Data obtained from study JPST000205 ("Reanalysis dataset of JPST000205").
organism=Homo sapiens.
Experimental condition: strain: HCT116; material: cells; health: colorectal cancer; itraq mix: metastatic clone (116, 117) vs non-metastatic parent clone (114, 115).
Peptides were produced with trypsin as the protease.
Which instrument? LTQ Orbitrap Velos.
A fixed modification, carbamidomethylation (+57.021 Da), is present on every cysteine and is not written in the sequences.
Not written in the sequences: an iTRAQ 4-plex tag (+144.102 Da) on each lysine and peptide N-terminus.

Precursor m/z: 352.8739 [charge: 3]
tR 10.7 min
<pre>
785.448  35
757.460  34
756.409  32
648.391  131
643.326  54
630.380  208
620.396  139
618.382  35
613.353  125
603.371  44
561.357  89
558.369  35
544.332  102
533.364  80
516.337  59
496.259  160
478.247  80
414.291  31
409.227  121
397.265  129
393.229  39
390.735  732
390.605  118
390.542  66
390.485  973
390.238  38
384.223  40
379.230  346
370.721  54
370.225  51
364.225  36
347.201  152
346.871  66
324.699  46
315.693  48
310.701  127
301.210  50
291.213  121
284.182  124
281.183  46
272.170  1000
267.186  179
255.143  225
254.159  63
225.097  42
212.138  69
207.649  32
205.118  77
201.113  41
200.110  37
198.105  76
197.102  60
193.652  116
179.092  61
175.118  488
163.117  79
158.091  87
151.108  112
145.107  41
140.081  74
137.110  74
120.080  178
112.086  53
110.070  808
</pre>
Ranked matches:
1. RLFSHPR | 0.90
Modified residues: only the fixed ones
Calculated mass: 1055.6110 Da
Intensity explained: 57%
Bond coverage: 6 of 6
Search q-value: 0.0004
Protein's organism: Homo sapiens
Neutral mass: 1055.600 Da
Order not fixed by the main ion series: none
Ion assignments:
m/z 110.070: imm(H)
m/z 112.086: imm(R-NH3)
m/z 120.080: imm(F)
m/z 145.107: tag ion
m/z 151.108: b1++
m/z 158.091: y1-NH3
m/z 175.118: y1
m/z 197.102: internal SH-CO
m/z 205.118: y3++
m/z 207.649: b2++
m/z 225.097: internal SH
m/z 254.159: y2-H2O
m/z 255.143: y2-NH3
m/z 272.170: y2
m/z 281.183: b3++
m/z 301.210: b1
m/z 315.693: b4-H2O++
m/z 324.699: b4++
m/z 346.871: precursor-H2O+++
m/z 347.201: precursor-NH3+++
m/z 384.223: b5-H2O++
m/z 393.229: b5++
m/z 397.265: b2-NH3
m/z 409.227: y3
m/z 414.291: b2
m/z 478.247: y4-H2O
m/z 496.259: y4
m/z 533.364: a3
m/z 544.332: b3-NH3
m/z 561.357: b3
m/z 620.396: a4
m/z 630.380: b4-H2O
m/z 643.326: y5
m/z 648.391: b4
m/z 756.409: y6
m/z 785.448: b5